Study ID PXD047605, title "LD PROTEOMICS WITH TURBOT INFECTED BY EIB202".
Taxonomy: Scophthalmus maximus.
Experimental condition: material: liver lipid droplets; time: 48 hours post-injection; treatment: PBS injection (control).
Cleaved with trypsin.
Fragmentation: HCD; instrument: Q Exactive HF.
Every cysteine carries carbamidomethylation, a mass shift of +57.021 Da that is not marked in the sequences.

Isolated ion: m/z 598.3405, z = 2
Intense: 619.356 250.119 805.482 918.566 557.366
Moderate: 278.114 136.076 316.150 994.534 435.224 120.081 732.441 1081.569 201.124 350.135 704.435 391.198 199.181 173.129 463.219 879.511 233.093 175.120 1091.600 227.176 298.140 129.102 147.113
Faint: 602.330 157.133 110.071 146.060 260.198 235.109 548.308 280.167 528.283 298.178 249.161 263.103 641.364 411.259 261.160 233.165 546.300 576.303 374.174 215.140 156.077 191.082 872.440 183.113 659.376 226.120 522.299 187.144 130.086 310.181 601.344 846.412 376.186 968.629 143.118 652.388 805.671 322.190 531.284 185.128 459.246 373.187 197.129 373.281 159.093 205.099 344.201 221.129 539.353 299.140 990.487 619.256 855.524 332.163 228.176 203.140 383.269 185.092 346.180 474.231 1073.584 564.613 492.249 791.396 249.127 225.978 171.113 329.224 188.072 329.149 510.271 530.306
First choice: NYITFPSILK (confident, 99%)
Modifications: none; Chemical formula: C58H90N12O15; Mass error: +1.3 ppm; Bond coverage: 7 of 9; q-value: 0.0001; Protein: 15-hydroxyprostaglandin dehydrogenase [NAD(+)] (zgc:56585, A0A2U9B7U9); Species: Scophthalmus maximus; Order not shown by the fragments: N1-Y2, P6-S7
Ions assigned:
| m/z | ion |
|---|---|
| 147.113 | y1 +K |
| 260.198 | y2 +L |
| 373.281 | y3 +I |
| 557.366 | y5 +PS |
| 704.435 | y6 +F |
| 805.482 | y7 +T |
| 918.566 | y8 +I |
| 278.114 | b2 +NY |
| 391.198 | b3 +I |
| 492.249 | b4 +T |
| 129.102 | y1-18 |
| 130.086 | y1-17 |
| 539.353 | y5-18 |
| 373.187 | b3-18 |
| 374.174 | b3-17 |
| 474.231 | b4-18 |
| 250.119 | a2 |
| 280.167 | internal PSI-18 |
| 298.178 | internal PSI |
| 332.163 | internal FPS |
| 411.259 | internal PSIL |
| 120.081 | immonium F |
| 136.076 | immonium Y |